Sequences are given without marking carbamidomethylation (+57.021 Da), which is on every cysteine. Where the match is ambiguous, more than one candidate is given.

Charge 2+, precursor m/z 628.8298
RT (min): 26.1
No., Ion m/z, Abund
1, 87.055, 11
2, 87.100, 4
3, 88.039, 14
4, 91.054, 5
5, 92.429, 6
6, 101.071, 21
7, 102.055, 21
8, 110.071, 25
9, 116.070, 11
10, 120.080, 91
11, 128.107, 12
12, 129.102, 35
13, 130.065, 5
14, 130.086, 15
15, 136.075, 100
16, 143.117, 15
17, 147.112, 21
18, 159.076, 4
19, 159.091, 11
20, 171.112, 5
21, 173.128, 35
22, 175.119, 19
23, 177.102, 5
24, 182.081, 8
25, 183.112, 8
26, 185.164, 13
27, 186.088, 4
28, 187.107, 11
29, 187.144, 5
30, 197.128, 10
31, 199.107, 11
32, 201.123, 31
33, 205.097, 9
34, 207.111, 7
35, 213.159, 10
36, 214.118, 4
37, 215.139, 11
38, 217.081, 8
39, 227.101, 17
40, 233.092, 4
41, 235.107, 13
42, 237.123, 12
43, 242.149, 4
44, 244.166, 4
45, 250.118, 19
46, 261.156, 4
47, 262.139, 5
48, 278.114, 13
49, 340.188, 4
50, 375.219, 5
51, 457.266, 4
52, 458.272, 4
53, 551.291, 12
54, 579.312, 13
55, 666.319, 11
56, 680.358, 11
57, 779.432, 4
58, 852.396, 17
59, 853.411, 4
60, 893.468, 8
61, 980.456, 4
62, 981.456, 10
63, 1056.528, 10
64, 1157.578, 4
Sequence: VTYNVTGFIDK (confidence 0.99)
Formula: C58H89N13O18
Theoretical neutral mass: 1255.6449 Da
Precursor error: +0.2 ppm
Matched intensity: 56%
Bonds covered: 9 of 10
From protein: Unconventional myosin-Ia (Myo1a, O88329)
Protein positions: 512-522
Organism: Mus musculus
Residues whose order the peaks leave open: G7-F8
Assignments:
  87.055 Imm-N
  88.039 Imm-D
  120.080 Imm-F
  129.102 y1-18
  130.086 y1-17
  136.075 Imm-Y
  147.112 y1
  159.076 int TG
  173.128 a2
  177.102 int GF-28
  183.112 b2-18
  201.123 b2
  205.097 int GF
  214.118 int NV
  250.118 int YN-28
  261.156 int FI
  262.139 y2
  278.114 int YN
  375.219 y3
  579.312 y5
  680.358 y6
  779.432 y7
  893.468 y8
  1056.528 y9
  1157.578 y10

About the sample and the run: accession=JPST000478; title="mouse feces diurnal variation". The sample was sourced from Mus musculus. The sample: material: feces. For digestion, trypsin was used. The spectra were recorded on Q Exactive.